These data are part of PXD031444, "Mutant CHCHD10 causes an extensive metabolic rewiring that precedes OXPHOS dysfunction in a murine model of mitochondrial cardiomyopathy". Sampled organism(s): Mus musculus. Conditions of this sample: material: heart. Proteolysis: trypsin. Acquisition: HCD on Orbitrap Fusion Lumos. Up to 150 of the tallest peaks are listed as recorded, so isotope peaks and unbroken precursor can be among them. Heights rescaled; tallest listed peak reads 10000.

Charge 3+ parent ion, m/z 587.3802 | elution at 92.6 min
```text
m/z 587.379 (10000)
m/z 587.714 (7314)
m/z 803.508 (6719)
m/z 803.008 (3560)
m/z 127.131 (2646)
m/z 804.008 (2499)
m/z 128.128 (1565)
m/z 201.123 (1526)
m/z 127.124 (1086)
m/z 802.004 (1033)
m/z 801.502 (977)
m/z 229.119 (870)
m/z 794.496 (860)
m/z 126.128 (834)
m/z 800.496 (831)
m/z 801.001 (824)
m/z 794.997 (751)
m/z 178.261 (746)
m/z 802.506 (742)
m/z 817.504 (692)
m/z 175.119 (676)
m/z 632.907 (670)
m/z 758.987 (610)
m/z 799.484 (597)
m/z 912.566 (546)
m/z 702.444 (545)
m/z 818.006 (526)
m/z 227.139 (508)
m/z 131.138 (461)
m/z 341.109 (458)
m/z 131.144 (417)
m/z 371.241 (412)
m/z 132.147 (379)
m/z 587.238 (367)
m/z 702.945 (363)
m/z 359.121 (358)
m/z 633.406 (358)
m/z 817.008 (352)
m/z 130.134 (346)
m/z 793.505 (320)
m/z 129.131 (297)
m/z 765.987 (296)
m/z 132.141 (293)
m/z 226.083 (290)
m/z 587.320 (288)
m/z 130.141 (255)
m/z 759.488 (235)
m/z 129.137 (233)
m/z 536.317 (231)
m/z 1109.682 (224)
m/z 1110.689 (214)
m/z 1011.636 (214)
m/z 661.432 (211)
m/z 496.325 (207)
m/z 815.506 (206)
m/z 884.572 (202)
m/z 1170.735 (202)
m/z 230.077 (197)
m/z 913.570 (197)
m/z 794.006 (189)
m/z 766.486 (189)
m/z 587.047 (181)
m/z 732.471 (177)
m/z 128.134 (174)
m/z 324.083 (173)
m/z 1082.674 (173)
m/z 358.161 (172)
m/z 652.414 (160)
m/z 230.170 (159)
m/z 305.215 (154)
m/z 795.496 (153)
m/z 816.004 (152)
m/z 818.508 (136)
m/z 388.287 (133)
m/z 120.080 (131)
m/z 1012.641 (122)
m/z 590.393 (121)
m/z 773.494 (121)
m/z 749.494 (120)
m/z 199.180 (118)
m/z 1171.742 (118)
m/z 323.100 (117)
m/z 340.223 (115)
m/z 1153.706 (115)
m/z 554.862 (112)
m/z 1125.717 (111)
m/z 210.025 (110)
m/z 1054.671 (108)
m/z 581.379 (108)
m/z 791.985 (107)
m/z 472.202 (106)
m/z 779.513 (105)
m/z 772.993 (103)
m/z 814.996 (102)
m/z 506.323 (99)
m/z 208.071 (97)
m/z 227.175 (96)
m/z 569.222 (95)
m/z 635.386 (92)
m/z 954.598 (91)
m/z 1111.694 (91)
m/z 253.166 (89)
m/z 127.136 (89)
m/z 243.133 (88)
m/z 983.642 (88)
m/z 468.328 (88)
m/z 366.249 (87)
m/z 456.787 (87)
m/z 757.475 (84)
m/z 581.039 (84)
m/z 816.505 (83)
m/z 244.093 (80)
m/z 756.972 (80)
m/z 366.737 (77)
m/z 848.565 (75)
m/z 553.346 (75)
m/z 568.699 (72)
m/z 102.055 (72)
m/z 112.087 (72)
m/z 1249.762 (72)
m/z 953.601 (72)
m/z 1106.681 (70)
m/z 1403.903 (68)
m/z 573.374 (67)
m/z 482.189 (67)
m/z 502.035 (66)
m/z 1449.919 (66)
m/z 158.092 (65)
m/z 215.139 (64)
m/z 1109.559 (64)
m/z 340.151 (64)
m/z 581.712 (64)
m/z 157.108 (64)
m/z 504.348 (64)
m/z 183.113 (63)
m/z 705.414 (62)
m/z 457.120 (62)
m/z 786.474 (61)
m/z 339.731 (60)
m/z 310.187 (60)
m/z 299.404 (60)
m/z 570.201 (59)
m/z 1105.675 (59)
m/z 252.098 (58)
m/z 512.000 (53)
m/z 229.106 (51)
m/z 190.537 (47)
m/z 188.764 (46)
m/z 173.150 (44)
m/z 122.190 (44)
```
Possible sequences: {"(+42.01)-ALLRGVFIVAAK(+304.21)R": "confident, 99%"}
Theoretical neutral mass: 1759.1157 Da
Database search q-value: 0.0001
Protein's organism: Mus musculus
Fragment annotation: 175.119 [y_1 +R] | 339.731 [y_3 2+ +AK(+304.21)] | 749.494 [y_4 +A] | 848.565 [y_5 +V] | 554.862 [y_7 2+ +FI] | 632.907 [y_9 2+ +GV] | 512.000 [y_11 3+ +LR] | 227.139 [b_2 +(+42.01)-AL] | 340.223 [b_3 +L] | 496.325 [b_4 +R] | 553.346 [b_5 +G] | 652.414 [b_6 +V] | 799.484 [b_7 +F] | 912.566 [b_8 +I] | 456.787 [b_8 2+] | 1011.636 [b_9 +V] | 506.323 [b_9 2+] | 1082.674 [b_10 +A] | 1153.706 [b_11 +A] | 793.505 [b_12 2+ +K(+304.21)] | 157.108 [y_1-H2O] | 158.092 [y_1-NH3] | 590.393 [y_2-NH3] | 661.432 [y_3-NH3] | 732.471 [y_4-NH3] | 366.737 [y_4-NH3 2+] | 702.444 [y_10-NH3 2+] | 758.987 [y_11-NH3 2+] | 536.317 [b_5-NH3] | 635.386 [b_6-NH3] | 468.328 [a_4] | 884.572 [a_8] | 983.642 [a_9] | 1054.671 [a_10] | 1125.717 [a_11] | 581.379 [prec-H2O 3+] | 587.379 [prec 3+] | 112.087 [immonium R-NH3] | 120.080 [immonium F] | 305.215 [cleaved tag] | 126.128 [reporter ion] | 127.124 [reporter ion] | 127.131 [reporter ion] | 127.136 [reporter ion] | 128.128 [reporter ion] | 128.134 [reporter ion] | 129.131 [reporter ion] | 129.137 [reporter ion] | 130.134 [reporter ion] | 130.141 [reporter ion] | 131.138 [reporter ion] | 131.144 [reporter ion] | 132.141 [reporter ion] | 132.147 [reporter ion] | 581.712 [prec-H2O 3+ isotope] | 587.714 [prec 3+ isotope] | 633.406 [y_9 2+ isotope] | 702.945 [y_10-NH3 2+ isotope] | 759.488 [y_11-NH3 2+ isotope] | 794.006 [b_12 2+ isotope] | 913.570 [b_8 isotope] | 1012.641 [b_9 isotope]